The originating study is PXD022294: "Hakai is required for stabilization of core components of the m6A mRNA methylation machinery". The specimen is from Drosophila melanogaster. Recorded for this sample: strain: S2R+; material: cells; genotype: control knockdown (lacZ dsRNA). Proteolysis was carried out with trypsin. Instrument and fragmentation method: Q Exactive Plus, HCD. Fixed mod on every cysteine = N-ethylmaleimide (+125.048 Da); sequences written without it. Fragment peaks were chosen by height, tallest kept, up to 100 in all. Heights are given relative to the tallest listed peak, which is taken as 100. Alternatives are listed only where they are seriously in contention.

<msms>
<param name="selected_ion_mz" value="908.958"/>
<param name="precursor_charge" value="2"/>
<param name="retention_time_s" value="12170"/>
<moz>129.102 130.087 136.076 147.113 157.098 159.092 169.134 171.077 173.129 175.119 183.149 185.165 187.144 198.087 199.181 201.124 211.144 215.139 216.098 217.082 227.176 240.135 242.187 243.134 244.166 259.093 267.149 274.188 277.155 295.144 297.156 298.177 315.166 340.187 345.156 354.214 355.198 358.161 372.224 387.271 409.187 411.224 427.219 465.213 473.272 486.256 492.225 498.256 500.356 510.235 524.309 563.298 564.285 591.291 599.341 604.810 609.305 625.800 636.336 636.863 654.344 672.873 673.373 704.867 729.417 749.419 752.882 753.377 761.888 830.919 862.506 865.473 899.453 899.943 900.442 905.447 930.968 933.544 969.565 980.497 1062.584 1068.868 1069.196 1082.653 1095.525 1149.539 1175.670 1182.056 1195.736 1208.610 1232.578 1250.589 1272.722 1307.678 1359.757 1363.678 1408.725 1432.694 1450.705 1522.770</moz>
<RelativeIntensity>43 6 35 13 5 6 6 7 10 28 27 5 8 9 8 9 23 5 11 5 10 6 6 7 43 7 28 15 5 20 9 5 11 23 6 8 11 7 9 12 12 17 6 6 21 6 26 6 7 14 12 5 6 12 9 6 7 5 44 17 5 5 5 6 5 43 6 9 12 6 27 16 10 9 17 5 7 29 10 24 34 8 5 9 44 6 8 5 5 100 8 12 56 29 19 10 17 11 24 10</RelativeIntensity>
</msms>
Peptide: FFNTVLDDCHLIVR - secure, 99%
Modifications: only the fixed ones
Molecular formula: C83H125N21O23S
Calculated monoisotopic mass: 1815.8978 Da
Bonds covered: 11 of 13
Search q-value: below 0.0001
Source protein: RNA helicase aquarius (salsa, Q7KSN8)
Neutral mass: 1815.901 Da
Identified fragments: 1208.61 -> y9 | 1095.53 -> y8 | 1307.68 -> y10 | 175.12 -> y1 | 267.15 -> a2 | 492.23 -> b4-H2O | 980.50 -> y7 | 295.14 -> b2 | 900.44 -> p-NH3^2+ | 1408.73 -> y11 | 865.47 -> y6 | 274.19 -> y2 | 510.24 -> b4 | 761.89 -> y12^2+ | 409.19 -> b3 | 387.27 -> y3 | 591.29 -> b5-H2O | 315.17 -> int NTV | 1522.77 -> y12 | 297.16 -> int NTV-H2O | 899.94 -> p-H2O^2+ | 753.38 -> y12-NH3^2+ | 500.36 -> y4 | 609.31 -> b5 | 604.81 -> y9^2+ | 752.88 -> y12-H2O^2+ | 704.87 -> y11^2+ | 654.34 -> y10^2+
Probable co-eluting peptide: LKEEVYGNSETLSPLEALIYTQPK (3+, m/z 908.14): 147.11 -> y1 | 242.19 -> b2 | 244.17 -> y2 | 372.22 -> y3 | 473.27 -> y4 | 599.34 -> b5 | 636.34 -> y5 | 749.42 -> y6 | 862.51 -> y7 | 933.54 -> y8 | 1062.58 -> y9 | 1149.54 -> b10 | 1175.67 -> y10 | 1250.59 -> b11 | 1272.72 -> y11 | 1359.76 -> y12 | 1363.68 -> b12 | 1450.71 -> b13